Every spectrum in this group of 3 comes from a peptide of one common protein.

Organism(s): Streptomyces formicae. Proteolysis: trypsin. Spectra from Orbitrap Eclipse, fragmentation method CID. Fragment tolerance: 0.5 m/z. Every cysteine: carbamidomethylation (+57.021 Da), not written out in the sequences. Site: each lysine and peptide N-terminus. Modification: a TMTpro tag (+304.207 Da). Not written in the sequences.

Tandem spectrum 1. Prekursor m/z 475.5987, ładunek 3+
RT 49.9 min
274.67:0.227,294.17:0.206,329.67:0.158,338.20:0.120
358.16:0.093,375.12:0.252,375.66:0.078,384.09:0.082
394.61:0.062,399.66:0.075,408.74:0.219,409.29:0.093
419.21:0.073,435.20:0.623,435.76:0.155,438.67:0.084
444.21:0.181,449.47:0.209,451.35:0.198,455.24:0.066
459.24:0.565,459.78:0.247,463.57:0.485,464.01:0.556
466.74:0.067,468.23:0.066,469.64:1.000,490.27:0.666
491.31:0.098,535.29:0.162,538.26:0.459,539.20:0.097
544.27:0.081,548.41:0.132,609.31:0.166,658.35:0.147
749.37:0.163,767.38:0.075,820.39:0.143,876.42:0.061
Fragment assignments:
* 338.20 = y2
* 451.35 = y3
* 538.26 = y4
* 609.31 = y5
* 767.38 = y7
* 384.09 = y7^2+
* 468.23 = y9^2+
* 419.21 = b1
* 490.27 = b2
* 658.35 = b4
* 358.16 = b5^2+
* 408.74 = b6^2+
* 444.21 = b7^2+
* 544.27 = b9^2+
* 749.37 = y7-H2O
* 820.39 = y8-H2O
* 459.24 = y9-H2O^2+
* 399.66 = b6-H2O^2+
* 435.20 = b7-H2O^2+
* 535.29 = b9-H2O^2+
* 469.64 = prec-H2O^3+
* 491.31 = b2 iso1
* 539.20 = y4 iso1
Proposed sequence: NAPAGTASLYR [99%]

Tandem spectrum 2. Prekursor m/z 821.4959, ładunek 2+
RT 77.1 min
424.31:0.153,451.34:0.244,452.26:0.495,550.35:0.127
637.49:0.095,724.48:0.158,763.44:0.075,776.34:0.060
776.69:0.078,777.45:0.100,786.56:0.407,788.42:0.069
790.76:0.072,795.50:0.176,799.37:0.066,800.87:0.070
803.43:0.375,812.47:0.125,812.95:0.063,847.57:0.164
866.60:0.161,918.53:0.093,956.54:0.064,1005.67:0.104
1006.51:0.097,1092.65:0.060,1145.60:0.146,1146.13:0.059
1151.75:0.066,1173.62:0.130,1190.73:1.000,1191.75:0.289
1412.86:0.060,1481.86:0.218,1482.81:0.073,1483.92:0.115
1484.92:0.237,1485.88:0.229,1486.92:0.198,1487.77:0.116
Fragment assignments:
* 451.34 = y1
* 550.35 = y2
* 637.49 = y3
* 724.48 = y4
* 795.50 = y5
* 866.60 = y6
* 1190.73 = y9
* 452.26 = b1
* 847.57 = b5
* 918.53 = b6
* 1005.67 = b7
* 1092.65 = b8
* 777.45 = y5-H2O
* 424.31 = a1
* 1173.62 = b9-H2O or y9-NH3
* 812.47 = prec-H2O^2+
Proposed sequence: FPNLAASSVK [99%]

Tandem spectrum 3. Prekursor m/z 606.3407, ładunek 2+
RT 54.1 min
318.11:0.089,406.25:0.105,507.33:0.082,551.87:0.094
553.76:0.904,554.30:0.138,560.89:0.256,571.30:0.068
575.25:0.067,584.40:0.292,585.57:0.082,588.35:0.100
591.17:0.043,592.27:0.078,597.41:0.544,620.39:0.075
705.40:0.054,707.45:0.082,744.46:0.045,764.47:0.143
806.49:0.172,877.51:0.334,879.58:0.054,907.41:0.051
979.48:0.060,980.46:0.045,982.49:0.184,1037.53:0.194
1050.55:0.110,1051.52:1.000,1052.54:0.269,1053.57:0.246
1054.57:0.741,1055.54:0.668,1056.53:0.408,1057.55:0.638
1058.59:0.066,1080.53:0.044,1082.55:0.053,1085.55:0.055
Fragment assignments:
* 592.27 = y5
* 705.40 = y6
* 806.49 = y7
* 406.25 = b1
* 507.33 = b2
* 620.39 = b3
* 707.45 = b4
* 764.47 = b5
* 877.51 = b6
* 1037.53 = b7
* 318.11 = y2-NH3
* 575.25 = y5-NH3
* 597.41 = prec-H2O^2+
Proposed sequence: TTLSGLCR [99%]

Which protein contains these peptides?
Neprosin PEP catalytic domain-containing protein (KY5_7519, A0A291QLY1).

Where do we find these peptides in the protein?
NAPAGTASLYR (124-134), TTLSGLCR (135-142), FPNLAASSVK (143-152).

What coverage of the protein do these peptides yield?
They cover 7% of the protein, 29 of its 416 residues.